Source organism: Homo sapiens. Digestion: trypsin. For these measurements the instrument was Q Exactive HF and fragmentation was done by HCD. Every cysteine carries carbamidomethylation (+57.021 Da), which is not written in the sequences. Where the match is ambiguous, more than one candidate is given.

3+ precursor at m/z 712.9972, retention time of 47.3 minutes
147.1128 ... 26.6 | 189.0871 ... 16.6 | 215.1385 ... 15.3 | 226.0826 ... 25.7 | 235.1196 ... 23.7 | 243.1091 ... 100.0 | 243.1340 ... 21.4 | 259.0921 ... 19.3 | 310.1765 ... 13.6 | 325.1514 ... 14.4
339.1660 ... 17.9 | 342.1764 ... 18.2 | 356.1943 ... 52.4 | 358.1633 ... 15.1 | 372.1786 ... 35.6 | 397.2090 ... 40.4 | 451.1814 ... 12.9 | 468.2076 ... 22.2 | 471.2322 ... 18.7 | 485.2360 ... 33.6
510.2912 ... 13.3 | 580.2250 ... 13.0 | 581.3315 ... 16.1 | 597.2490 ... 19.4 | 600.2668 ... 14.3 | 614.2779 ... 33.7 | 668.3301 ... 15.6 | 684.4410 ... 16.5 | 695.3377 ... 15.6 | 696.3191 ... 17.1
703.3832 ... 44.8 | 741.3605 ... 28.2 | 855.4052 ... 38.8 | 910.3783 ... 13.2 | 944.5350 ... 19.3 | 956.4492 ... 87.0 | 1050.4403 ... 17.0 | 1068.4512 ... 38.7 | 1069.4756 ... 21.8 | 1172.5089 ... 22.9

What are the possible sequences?
STFDKDTDSAITNCALSYK, near certain, 99%

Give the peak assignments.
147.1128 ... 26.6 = y1+ | 189.0871 ... 16.6 = b2+ | 215.1385 ... 15.3 = ? | 226.0826 ... 25.7 = ? | 235.1196 ... 23.7 = ? | 243.1091 ... 100.0 = ? | 243.1340 ... 21.4 = ? | 259.0921 ... 19.3 = ? | 310.1765 ... 13.6 = y2+ | 325.1514 ... 14.4 = ?
339.1660 ... 17.9 = ? | 342.1764 ... 18.2 = ? | 356.1943 ... 52.4 = ? | 358.1633 ... 15.1 = ? | 372.1786 ... 35.6 = ? | 397.2090 ... 40.4 = y3+ | 451.1814 ... 12.9 = b4+ | 468.2076 ... 22.2 = ? | 471.2322 ... 18.7 = ? | 485.2360 ... 33.6 = ?
510.2912 ... 13.3 = y4+ | 580.2250 ... 13.0 = ? | 581.3315 ... 16.1 = y5+ | 597.2490 ... 19.4 = ? | 600.2668 ... 14.3 = ? | 614.2779 ... 33.7 = ? | 668.3301 ... 15.6 = ? | 684.4410 ... 16.5 = ? | 695.3377 ... 15.6 = ? | 696.3191 ... 17.1 = ?
703.3832 ... 44.8 = ? | 741.3605 ... 28.2 = y6+ | 855.4052 ... 38.8 = y7+ | 910.3783 ... 13.2 = b8+ | 944.5350 ... 19.3 = ? | 956.4492 ... 87.0 = y8+ | 1050.4403 ... 17.0 = b10-H2O+ | 1068.4512 ... 38.7 = b10+ | 1069.4756 ... 21.8 = ? | 1172.5089 ... 22.9 = ?

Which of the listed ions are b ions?
b2, b4, b8 and b10.

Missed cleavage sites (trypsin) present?
The peptide has 1, after K5.

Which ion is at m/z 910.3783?
m/z 910.3783 is labelled b8+, which refers to the first 8 residues (STFDKDTD), charge 1+.

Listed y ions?
y1, y2, y3, y4, y5, y6, y7 and y8.